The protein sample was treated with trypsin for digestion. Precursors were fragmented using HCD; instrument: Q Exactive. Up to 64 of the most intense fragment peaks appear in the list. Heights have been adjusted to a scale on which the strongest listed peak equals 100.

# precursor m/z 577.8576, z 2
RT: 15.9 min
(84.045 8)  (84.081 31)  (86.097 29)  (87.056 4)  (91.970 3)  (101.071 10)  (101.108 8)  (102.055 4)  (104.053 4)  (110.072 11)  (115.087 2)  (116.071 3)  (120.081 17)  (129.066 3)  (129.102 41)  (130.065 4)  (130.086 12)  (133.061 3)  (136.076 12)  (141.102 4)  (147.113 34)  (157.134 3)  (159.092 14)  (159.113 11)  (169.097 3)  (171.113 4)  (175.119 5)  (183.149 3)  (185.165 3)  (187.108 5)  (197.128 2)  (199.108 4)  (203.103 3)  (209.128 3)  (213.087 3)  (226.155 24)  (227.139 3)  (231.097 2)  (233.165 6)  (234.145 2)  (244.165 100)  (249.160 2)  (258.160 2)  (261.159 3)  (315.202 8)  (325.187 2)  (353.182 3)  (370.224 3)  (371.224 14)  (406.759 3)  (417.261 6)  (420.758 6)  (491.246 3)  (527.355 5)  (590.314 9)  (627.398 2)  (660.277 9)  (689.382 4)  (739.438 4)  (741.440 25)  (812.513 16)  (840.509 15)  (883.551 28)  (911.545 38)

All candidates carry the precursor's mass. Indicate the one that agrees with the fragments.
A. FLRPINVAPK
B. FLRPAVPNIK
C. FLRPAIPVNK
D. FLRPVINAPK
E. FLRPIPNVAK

Option A: FLRPINVAPK.

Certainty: confident, 99%
Marked peaks:
- 147.113: y1
- 244.165: y2
- 315.202: y3
- 261.159: b2
- 417.261: b3
- 627.398: b5
- 741.440: b6
- 371.224: b6 2+
- 840.509: b7
- 420.758: b7 2+
- 911.545: b8
- 129.102: y1-H2O
- 130.086: y1-NH3
- 226.155: y2-H2O
- 227.139: y2-NH3
- 233.165: a2
- 812.513: a7
- 883.551: a8
- 141.102: int(AP-CO)
- 169.097: int(AP)
- 171.113: int(VA)
- 325.187: int(PIN)
- 84.081: imm. K-NH3
- 86.097: imm. L/I
- 87.056: imm. N
- 101.108: imm. K
- 120.081: imm. F